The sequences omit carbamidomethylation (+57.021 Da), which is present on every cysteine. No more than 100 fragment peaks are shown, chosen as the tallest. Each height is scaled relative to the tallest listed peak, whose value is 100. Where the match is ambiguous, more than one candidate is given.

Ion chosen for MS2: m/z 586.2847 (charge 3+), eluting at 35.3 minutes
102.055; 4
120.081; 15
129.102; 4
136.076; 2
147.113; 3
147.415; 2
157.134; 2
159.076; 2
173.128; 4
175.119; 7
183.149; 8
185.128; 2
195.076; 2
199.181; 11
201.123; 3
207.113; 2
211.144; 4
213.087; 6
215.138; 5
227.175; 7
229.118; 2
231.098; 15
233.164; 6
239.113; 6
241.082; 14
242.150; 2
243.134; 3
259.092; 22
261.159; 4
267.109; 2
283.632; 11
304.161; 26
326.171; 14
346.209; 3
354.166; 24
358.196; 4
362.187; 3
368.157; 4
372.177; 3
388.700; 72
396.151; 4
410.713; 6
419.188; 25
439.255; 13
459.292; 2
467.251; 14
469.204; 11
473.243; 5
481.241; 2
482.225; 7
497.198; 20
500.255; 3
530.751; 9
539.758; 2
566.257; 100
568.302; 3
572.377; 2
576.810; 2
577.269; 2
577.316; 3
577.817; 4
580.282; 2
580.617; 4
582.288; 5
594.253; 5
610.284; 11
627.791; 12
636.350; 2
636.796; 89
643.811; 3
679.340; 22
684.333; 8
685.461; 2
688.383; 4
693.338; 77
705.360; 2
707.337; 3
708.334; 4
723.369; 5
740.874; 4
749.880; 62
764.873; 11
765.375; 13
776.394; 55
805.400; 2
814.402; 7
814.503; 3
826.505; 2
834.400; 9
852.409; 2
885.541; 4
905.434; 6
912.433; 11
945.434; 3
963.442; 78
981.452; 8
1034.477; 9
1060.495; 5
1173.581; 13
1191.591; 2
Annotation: 175.119 [y1] | 304.161 [y2] | 419.188 [y3] | 566.257 [y4] | 283.632 [y4^2+] | 679.340 [y5] | 776.394 [y6] | 388.700 [y6^2+] | 905.434 [y7] | 1034.477 [y8] | 636.796 [y10^2+] | 693.338 [y11^2+] | 749.880 [y12^2+] | 500.255 [y12^3+] | 814.402 [y13^2+] | 259.092 [b2] | 372.177 [b3] | 723.369 [b6] | 362.187 [b6^2+] | 852.409 [b7] | 981.452 [b8] | 539.758 [b9^2+] | 1191.591 [b10] | 577.269 [y9-H2O^2+] | 627.791 [y10-H2O^2+] | 684.333 [y11-H2O^2+] | 740.874 [y12-H2O^2+] | 805.400 [y13-H2O^2+] | 241.082 [b2-H2O] | 354.166 [b3-H2O] | 467.251 [b4-H2O] | 568.302 [b5-H2O] | 705.360 [b6-H2O] | 834.400 [b7-H2O] | 963.442 [b8-H2O] | 482.225 [b8-H2O^2+] | 1060.495 [b9-H2O] | 530.751 [b9-H2O^2+] | 1173.581 [b10-H2O] | 102.055 [a1] | 231.098 [a2] | 580.282 [precursor-H2O^3+] | 183.149 [int PL-CO] | 199.181 [int II-CO] | 211.144 [int PL] | 215.138 [int IT] | 227.175 [int II] | 233.164 [int LF-CO] | 239.113 [int TH] | 243.134 [int EI] | 261.159 [int LF] | 267.109 [int HE] | 368.157 [int THE] | 396.151 [int HEE] | 473.243 [int PLFD] | 481.241 [int ITHE] | 497.198 [int THEE] | 120.081 [F immonium] | 580.617 [precursor-H2O^3+ iso1]
Peptide candidates:
- EEIITHEEPLFDER: very high, 99%
Mods: none
Formula: C77H117N19O28
Monoisotopic mass: 1755.8315 Da
Error: +0.4 ppm
Explained intensity: 83%
Bonds covered: 12 of 13
Order taken from the database: T5-H6

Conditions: The method of fragmentation was HCD. Source: synthetic peptides.